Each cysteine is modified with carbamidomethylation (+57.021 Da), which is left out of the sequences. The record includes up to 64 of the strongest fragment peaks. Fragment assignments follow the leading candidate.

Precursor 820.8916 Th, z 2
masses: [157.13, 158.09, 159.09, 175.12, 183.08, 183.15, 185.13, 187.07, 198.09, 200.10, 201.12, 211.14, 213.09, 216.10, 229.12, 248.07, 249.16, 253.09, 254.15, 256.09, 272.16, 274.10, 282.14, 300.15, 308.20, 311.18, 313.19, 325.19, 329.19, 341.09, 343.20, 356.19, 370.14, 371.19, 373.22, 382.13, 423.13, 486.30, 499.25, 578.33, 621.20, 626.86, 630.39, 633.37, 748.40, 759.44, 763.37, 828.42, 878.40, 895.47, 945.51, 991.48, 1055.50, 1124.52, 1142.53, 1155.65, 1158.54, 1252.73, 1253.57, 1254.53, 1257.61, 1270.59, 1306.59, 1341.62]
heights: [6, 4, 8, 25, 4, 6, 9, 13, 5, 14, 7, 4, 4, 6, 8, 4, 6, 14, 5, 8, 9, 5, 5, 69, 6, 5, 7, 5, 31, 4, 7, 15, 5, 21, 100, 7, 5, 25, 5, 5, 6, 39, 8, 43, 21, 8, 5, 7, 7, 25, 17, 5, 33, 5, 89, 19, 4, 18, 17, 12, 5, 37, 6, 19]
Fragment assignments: 175.12 (y1); 373.22 (y3); 486.30 (y4); 633.37 (y5); 748.40 (y6); 895.47 (y7); 1055.50 (y8); 1142.53 (y9); 1270.59 (y10); 1341.62 (y11); 187.07 (b2); 300.15 (b3); 371.19 (b4); 499.25 (b5); 158.09 (y1-NH3); 356.19 (y3-NH3); 1124.52 (y9-H2O); 1253.57 (y10-NH3); 282.14 (b3-H2O); 272.16 (a3); 343.20 (a4); 157.13 (int LA-CO); 183.15 (int LP-CO); 185.13 (int LA); 198.09 (int QS-H2O); 200.10 (int AQ); 201.12 (int DL-CO); 211.14 (int LP); 216.10 (int QS); 229.12 (int DL); 248.07 (int SC); 313.19 (int LAQ); 423.13 (int CFD)
Putative IDs:
1) ADLAQSCFDFLPTR: 99%
Elemental formula: C72H109N19O23S
Theoretical neutral mass: 1639.7664 Da
Error: +1.3 ppm
Cleavages seen: 11 of 13
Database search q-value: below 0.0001
From protein: Exonuclease, putative (SPO0083, Q5LWM8)
Residues: 174-187
Observed mass: 1639.769 Da

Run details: Organisms in this study: Alteromonas macleodii and Ruegeria pomeroyi DSS-3. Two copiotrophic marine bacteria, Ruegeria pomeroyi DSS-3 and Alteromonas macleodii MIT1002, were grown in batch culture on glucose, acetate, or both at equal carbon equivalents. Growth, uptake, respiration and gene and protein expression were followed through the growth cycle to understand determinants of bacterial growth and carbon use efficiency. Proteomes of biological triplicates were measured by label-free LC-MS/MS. Sample details: strain: DSS-3; material: cells; medium: acetate. Proteins were subjected to digestion with trypsin. Instrument = Orbitrap Fusion.